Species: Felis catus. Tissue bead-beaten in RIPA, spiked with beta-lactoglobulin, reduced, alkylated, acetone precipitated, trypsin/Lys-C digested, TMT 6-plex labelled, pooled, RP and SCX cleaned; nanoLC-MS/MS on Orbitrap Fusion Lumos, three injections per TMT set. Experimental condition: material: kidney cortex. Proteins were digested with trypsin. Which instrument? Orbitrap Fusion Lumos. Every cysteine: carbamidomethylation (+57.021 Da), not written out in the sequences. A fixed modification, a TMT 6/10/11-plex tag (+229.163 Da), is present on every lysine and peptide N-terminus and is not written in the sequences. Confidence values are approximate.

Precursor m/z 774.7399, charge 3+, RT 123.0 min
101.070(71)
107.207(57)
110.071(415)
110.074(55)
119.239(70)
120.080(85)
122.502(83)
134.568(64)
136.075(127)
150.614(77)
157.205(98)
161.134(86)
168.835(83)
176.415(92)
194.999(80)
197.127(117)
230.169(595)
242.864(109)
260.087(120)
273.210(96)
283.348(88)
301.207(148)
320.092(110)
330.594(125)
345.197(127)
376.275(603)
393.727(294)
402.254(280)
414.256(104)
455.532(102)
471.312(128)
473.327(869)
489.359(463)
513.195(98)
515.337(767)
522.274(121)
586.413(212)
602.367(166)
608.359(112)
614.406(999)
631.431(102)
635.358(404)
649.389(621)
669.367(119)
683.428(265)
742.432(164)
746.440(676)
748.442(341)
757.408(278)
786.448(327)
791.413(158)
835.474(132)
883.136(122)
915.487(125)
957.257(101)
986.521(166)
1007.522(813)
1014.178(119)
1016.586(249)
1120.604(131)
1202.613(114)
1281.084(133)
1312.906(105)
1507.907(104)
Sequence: EYLLSGDISEAEHCLK, probability 99%
PTMs: only the fixed ones; Elemental formula: C96[13C]8H166N22[15N]2O33S; Intensity explained: 40%; Precursor neutral mass: 2321.198 Da; Order not shown by the fragments: E1-Y2, G6-D7, S9-E10
Labelled peaks: 110.07 imm H, 136.08 imm Y, 230.17 intact tag, 260.09 int. SGD, 376.28 y1, 393.73 y4^2, 489.36 y2, 522.27 b2, 635.36 b3, 649.39 y3, 748.44 b4, 786.45 y4, 835.47 b5, 915.49 y5, 986.52 y6, 1007.52 b7, 1120.60 b8